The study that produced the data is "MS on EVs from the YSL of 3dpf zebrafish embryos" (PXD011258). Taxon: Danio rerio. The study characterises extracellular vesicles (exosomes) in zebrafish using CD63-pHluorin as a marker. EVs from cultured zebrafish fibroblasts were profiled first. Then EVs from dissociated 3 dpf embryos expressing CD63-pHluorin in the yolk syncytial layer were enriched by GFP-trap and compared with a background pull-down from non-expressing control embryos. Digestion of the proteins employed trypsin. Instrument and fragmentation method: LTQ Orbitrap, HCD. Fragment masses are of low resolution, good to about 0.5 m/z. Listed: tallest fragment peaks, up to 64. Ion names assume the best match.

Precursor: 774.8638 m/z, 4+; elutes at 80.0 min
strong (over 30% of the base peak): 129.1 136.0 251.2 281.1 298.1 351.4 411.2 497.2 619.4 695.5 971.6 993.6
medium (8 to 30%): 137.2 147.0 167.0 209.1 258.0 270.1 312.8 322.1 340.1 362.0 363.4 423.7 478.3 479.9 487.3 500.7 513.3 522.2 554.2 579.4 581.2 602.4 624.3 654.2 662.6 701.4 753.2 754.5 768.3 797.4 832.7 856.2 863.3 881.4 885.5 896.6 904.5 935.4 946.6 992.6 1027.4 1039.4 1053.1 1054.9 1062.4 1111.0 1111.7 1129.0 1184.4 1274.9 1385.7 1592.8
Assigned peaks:
y(1)-18 129.1
immonium Y 136.0
y(1) 147.0
y(2)-17 258.0
a(2) or b(4)^2 270.1
b(2) 298.1
y(5)^2 312.8
b(3) 411.2
y(4) 487.3
y(9)^2 497.2
b(4)-17 522.2
y(5) 624.3
b(5) 654.2
y(6) 695.5
b(6) 768.3
b(13)^2 832.7
b(7)-18 863.3
b(7) 881.4
b(15)^2 971.6
y(9) 992.6
b(8)-17 or y(17)^2 1027.4
b(16)^2 1053.1
Sequences that fit:
- C(cam)HLQDNIYTMSHYYDYPSIAHLVQK	almost certain
Calculated mass: 3095.4270 Da; Error: -0.3 ppm; Share of listed intensity explained: 46%; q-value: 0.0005; Source protein: Integrin beta (itgb1b, Q3YAA0); Taxon: Danio rerio; Precursor neutral mass: 3095.426 Da; Order taken from the database: C1-H2, Q4-D5, Y8-Y13, Y14-D15, P17-I19, L22-Q24